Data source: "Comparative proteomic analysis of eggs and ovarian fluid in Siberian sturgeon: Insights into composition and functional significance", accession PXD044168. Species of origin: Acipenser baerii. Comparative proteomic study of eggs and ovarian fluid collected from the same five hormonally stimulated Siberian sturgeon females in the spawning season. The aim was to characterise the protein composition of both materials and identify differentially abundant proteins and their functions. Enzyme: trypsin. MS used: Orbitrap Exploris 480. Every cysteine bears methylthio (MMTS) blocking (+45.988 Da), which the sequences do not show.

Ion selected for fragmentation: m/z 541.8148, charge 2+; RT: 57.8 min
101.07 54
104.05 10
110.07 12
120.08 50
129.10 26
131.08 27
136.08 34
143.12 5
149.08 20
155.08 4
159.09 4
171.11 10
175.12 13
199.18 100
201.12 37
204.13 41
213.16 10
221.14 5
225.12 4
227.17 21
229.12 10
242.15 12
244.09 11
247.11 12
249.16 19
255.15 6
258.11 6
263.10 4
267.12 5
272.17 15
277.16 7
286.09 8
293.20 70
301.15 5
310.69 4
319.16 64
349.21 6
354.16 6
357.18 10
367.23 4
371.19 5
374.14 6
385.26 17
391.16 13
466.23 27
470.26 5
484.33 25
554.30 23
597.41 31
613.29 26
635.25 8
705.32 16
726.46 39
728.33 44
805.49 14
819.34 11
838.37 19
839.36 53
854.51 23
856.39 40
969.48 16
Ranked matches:
1) DLQELVLPR, 99%
Modified residues: none
Elemental formula: C48H83N13O15
Calculated monoisotopic mass: 1081.6132 Da
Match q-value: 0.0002
Neutral mass: 1081.615 Da
Order not shown by the fragments: D1-L2
Assigned peaks: 101.07 = imm(Q), 175.12 = y1, 201.12 = a2, 229.12 = b2, 255.15 = y2-NH3, 272.17 = y2, 357.18 = b3, 385.26 = y3, 484.33 = y4, 597.41 = y5, 726.46 = y6, 854.51 = y7